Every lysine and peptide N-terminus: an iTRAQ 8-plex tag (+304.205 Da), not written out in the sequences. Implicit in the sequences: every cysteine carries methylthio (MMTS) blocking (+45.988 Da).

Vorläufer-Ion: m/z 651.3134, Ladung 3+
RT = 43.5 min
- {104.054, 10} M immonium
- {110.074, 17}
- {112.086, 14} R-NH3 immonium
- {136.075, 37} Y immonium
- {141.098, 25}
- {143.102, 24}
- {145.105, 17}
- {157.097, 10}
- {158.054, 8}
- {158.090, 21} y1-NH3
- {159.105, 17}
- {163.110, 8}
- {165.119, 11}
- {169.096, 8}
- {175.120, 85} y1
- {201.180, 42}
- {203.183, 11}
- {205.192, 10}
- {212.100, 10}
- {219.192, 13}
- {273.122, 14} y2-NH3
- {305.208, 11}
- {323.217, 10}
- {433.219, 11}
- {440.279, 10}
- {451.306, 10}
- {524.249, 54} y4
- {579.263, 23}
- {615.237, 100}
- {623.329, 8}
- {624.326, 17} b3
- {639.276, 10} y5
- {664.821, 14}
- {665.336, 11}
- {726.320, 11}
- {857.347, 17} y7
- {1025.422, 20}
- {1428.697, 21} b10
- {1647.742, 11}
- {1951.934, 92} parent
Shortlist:
1) FGDRFPAMSDAYDR: 0.90
Mods: only the fixed ones; Elemental formula: C79[13C]7H126N23[15N]O26S; Error: -0.9 ppm; Backbone bonds with an ion: 5 of 13; Species: Homo sapiens; Stretches of unproven order: F1-D3, R4-A7, M8-S9, A11-D13

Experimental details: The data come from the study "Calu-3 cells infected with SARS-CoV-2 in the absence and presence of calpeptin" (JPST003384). The origin of the sample is Homo sapiens. Recorded for this sample: strain: Calu-3; material: cells. Digestion of the proteins employed trypsin. Measurements were performed with TripleTOF 5600 as the instrument.